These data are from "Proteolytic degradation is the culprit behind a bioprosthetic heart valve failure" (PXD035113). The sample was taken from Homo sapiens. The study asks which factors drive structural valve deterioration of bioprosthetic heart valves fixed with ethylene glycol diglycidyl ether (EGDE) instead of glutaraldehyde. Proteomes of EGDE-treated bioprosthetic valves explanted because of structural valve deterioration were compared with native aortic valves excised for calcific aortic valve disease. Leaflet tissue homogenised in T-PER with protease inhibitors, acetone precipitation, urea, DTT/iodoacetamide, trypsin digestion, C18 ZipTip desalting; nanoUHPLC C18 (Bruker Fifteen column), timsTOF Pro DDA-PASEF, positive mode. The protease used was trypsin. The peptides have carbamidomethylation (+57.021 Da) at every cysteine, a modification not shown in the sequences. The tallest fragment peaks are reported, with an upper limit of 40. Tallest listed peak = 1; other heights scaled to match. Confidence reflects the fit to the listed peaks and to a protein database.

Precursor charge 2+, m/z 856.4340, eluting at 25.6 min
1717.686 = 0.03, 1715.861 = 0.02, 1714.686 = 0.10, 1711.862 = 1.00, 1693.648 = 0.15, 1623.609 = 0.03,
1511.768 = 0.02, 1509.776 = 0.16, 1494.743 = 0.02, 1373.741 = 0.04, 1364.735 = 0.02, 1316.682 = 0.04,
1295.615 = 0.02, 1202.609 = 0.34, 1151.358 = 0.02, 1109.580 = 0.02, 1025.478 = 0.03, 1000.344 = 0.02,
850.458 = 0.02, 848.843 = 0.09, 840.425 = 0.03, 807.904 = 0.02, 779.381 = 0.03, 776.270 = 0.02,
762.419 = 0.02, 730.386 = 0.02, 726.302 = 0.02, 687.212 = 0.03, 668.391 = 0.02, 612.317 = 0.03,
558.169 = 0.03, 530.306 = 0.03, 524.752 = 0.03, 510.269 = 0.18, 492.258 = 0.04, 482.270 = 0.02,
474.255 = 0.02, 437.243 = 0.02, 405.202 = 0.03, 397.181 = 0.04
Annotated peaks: 1711.862 is prec; 1202.609 is y(11); 510.269 is b(5); 1509.776 is y(14); 397.181 is b(4); 492.258 is b(5)-H2O; 1494.743 is b(14); 1295.615 is b(12)
Sequence: TTHGLPCLAWASAQAK (confidence 0.65)
Observed mass: 1710.853 Da